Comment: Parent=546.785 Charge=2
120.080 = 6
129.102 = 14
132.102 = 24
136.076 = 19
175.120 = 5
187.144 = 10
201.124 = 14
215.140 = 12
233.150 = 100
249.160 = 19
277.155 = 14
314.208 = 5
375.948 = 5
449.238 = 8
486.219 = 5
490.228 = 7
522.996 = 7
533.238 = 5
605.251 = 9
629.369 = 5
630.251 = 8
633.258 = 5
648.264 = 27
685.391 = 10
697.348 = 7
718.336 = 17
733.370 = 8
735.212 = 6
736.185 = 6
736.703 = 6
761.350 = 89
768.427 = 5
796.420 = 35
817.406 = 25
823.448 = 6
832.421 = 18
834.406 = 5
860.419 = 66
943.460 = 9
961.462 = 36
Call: KM(ox)QEDLVTL (99%)
Elemental formula: C46H81N11O17S | Theoretical neutral mass: 1091.5533 Da | Bonds covered: 5 of 8 | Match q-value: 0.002 | Source protein: Voltage-dependent calcium channel subunit alpha-2/delta-1 (CACNA2D1, P54289)
Assignments: y2 at 233.15, b6 at 761.35, b7 at 860.42, b8 at 961.46, b7-CH4SO at 796.42, b5 at 648.26, y1 at 132.10, a7 at 832.42, internal-VT at 201.12, y2-H2O at 215.14, b8-H2O at 943.46, b5-H2O at 630.25, b6-CH4SO at 697.35, internal-QEDL at 486.22, y3-H2O at 314.21, b4 at 533.24

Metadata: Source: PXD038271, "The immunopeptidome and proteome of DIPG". Organism(s): Homo sapiens. Sample conditions: strain: SU-DIPG38; material: cultured cells; health: diffuse intrinsic pontine glioma; medium: tumor stem medium; extract: HLA-A2 peptide pull-down (BB7.2); method: Q Exactive Plus, nanoLC-MS/MS DDA. Sample preparation did not include digestion with a protease.